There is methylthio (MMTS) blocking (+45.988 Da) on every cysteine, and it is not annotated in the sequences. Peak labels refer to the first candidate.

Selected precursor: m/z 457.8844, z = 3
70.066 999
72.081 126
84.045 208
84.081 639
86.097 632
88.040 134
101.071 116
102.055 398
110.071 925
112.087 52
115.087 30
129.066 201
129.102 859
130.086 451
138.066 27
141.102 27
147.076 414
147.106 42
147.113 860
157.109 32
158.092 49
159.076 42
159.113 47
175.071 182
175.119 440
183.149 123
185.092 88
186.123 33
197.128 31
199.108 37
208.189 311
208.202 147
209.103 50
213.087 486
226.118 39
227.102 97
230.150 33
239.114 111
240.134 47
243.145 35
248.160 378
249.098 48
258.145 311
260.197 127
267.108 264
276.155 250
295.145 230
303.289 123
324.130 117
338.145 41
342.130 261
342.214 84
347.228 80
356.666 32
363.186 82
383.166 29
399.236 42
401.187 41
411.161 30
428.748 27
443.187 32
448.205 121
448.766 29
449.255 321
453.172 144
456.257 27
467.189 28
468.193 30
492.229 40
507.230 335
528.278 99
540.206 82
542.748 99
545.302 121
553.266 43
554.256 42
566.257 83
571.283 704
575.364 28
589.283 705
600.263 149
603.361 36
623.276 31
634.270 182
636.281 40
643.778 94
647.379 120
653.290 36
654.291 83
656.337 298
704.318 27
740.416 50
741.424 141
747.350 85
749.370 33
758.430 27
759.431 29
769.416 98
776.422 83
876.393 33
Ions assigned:
  147.113 y1
  248.160 y2
  363.186 y3
  492.229 y4
  589.283 y5
  295.145 y5(2+)
  704.318 y6
  401.187 y7(2+)
  243.145 b2
  342.214 b3
  399.236 b4
  456.257 b5
  571.283 b6
  129.102 y1-18
  130.086 y1-17
  230.150 y2-18
  226.118 b2-17
  553.266 b6-18
  554.256 b6-17
  342.130 int. DPE
  70.066 Imm-P
  72.081 Imm-V
  84.045 Imm-E-18
  84.081 Imm-K-17
  88.040 Imm-D
  102.055 Imm-E
Putative IDs:
#1 KNVGGDPDPEDTK [almost certain, 99%]
Chemical formula: C56H90N16O24
Precursor error: -0.0 ppm
Intensity explained: 44%
Bond coverage: 11 of 12
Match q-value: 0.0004
Taxon: Mus musculus
Precursor neutral mass: 1370.631 Da
Probably mixed in: SSDAHELGEGDEK/3 at m/z 458.53, with b2 175.071, y2 276.155, y4 448.205, y6 634.270, y7 747.350, y8 876.393

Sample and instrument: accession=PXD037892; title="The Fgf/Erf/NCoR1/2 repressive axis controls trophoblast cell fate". Source organism: Mus musculus. The study asks how Fgf/Erk signalling inhibition in mouse trophoblast stem cells turns the repressor Erf into a partner of the NCoR1/2 co-repressor complex to drive differentiation. Flag-tagged Erf or Tbl1x was pulled down from nuclear extracts of PD0325901-treated cells and interactors were identified by mass spectrometry. These two runs are Tbl1x-3xFlag pull-downs after PD treatment. Conditions of this sample: strain: TSGFP trophoblast stem cell line; material: trophoblast stem cells; genotype: Tbl1x-3xFlag overexpression; treatment: PD0325901; dose: 3 µM; extract: anti-FLAG co-immunoprecipitation of nuclear extract, on-bead digest; method: Q Exactive HF. enzyme=trypsin. MS/MS fragmentation: HCD.